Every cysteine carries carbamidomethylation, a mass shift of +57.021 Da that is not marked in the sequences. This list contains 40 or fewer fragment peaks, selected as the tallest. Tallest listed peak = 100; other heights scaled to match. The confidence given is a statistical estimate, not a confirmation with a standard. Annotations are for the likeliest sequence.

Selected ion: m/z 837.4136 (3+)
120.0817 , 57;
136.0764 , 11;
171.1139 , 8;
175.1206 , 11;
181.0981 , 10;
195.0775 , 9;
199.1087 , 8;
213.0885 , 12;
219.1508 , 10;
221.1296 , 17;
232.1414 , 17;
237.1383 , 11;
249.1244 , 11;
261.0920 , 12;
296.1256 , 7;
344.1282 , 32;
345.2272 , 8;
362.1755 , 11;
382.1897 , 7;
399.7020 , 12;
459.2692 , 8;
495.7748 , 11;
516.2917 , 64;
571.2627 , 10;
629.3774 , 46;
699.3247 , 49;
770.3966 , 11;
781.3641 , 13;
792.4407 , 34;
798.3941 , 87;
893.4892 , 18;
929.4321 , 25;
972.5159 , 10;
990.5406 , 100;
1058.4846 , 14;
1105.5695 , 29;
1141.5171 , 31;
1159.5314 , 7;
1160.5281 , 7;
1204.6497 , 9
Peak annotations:
ion	m/z
y1	175.1206
y2	232.1414
y3	345.2272
y4	459.2692
y5	516.2917
y6	629.3774
y7	792.4407
y8	893.4892
y9	990.5406
y9++	495.7748
y10	1105.5695
y11	1204.6497
b2	237.1383
b5	571.2627
b6	699.3247
b7	798.3941
b7++	399.7020
b8	929.4321
b9	1058.4846
b10	1159.5314
b3-H2O	382.1897
b7-NH3	781.3641
b10-H2O	1141.5171
a7	770.3966
int. IG	171.1139
int. PT-H2O	181.0981
int. PT	199.1087
int. DP	213.0885
int. TF-CO	221.1296
int. TF	249.1244
int. ME	261.0920
int. FVD	362.1755
imm. F	120.0817
imm. Y	136.0764
b10 isotope	1160.5281
Suggested sequence: HVYNGQVMETFVDPTYIGNIGR (99%)
PTMs: none
Monoisotopic mass: 2509.2060 Da
Mass error: +5.2 ppm
Matched intensity: 92%
Bonds covered: 18 of 21
Neutral mass: 2509.219 Da
Order not shown by the fragments: H1-V2, Y3-G5

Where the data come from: Sample origin: Homo sapiens. Precursors were fragmented using HCD.